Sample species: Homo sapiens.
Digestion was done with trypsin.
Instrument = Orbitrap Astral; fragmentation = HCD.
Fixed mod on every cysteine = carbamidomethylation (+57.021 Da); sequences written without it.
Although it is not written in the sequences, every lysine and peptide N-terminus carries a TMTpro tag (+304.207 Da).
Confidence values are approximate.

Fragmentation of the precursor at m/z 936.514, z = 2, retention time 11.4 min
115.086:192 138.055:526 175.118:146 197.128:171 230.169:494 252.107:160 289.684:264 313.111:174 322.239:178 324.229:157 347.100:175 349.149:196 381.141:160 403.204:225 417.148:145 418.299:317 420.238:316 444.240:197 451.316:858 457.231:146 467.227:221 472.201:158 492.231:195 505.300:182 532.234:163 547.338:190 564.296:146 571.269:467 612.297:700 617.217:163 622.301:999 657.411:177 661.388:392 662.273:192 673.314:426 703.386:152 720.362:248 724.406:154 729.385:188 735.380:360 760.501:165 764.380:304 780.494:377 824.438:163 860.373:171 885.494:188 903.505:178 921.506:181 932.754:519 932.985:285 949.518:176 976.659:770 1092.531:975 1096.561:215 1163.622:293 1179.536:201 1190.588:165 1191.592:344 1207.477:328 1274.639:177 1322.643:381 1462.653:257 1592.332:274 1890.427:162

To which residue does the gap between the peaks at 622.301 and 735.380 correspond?
A difference of 113.079 is observed; it matches leucine or isoleucine (L/I), residue mass 113.084.

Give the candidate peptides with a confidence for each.
DSDIIEDVMVK
Certainty: very high, 99%

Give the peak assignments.
b3 at 622.301 | b7 at 1092.531 | y1 at 451.316 | b9 at 1322.643 | y4 at 780.494 | b4 at 735.380 | b8 at 1191.592 | b1 at 420.238

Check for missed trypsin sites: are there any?
There are none.